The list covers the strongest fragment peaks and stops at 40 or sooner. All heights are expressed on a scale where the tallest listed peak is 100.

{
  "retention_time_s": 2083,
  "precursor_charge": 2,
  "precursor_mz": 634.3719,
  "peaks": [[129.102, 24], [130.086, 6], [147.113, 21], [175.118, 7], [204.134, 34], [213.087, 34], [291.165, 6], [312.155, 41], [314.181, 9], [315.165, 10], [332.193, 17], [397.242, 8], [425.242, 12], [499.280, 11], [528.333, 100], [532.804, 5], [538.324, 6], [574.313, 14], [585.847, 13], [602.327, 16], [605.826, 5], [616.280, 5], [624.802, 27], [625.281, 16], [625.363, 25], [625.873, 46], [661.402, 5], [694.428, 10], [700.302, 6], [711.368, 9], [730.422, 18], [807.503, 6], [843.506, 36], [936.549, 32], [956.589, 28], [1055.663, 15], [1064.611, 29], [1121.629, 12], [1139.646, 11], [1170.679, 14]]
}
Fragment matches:
147.11 → y(1)
204.13 → y(2)
332.19 → y(3)
730.42 → y(6)
843.51 → y(7)
956.59 → y(8)
1055.66 → y(9)
528.33 → y(9)^2
1170.68 → y(10)
585.85 → y(10)^2
213.09 → b(2)
312.16 → b(3)
425.24 → b(4)
538.32 → b(5)
694.43 → b(6)
807.50 → b(7)
936.55 → b(8)
1064.61 → b(9)
532.80 → b(9)^2
1121.63 → b(10)
129.10 → y(1)-H2O
130.09 → y(1)-NH3
314.18 → y(3)-H2O
315.17 → y(3)-NH3
397.24 → a(4)
625.36 → precursor-H2O^2
Rank 1: PDVILRLEQGK
Certainty: near certain, 99%
Calculated mass: 1266.7296 Da
Backbone bonds with an ion: 10 of 10
Precursor neutral mass: 1266.729 Da
Order not fixed by the main ion series: none

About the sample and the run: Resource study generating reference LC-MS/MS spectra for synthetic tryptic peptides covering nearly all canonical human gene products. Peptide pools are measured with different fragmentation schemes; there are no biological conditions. Recorded for this sample: run type: standard. Fragmentation method: HCD. Sample: chemically synthesised peptides.